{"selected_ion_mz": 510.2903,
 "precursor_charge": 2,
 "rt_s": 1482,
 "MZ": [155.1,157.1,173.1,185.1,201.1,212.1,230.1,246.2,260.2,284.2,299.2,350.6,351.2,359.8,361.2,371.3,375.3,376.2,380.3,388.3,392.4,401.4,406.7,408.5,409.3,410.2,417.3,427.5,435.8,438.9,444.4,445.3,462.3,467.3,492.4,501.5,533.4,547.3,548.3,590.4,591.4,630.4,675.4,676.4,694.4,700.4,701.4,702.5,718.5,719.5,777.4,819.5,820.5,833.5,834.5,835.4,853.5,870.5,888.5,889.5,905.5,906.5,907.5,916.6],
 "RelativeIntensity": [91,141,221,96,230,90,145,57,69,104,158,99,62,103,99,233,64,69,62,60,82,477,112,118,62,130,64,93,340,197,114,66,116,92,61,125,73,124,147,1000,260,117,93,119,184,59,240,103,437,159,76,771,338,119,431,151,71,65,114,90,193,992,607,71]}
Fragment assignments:
mz,ion
173.1,a2
201.1,b2
260.2,y2
284.2,b3-18
359.8,y7^2
361.2,y3
401.4,y8-18^2
462.3,y4
501.5,precursor-18^2
533.4,y5
590.4,y6
591.4,y6 M+1
700.4,y7-18
701.4,y7-17
702.5,y7-17 M+1
718.5,y7
719.5,y7 M+1
819.5,y8
820.5,y8 M+1
888.5,y9-18
906.5,y9
907.5,y9 M+1
Peptide call: ISTQGATTIK [99%]
Mods: none; Molecular formula: C43H78N12O16; Cleavages seen: 8 of 9; Measured neutral mass: 1018.566 Da; Stretches of unproven order: I9-K10

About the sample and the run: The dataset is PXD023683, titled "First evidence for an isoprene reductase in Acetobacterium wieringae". Cleaved with trypsin. Spectra were recorded on Orbitrap Fusion Lumos using HCD fragmentation. Fragment m/z values are accurate only to about 0.5.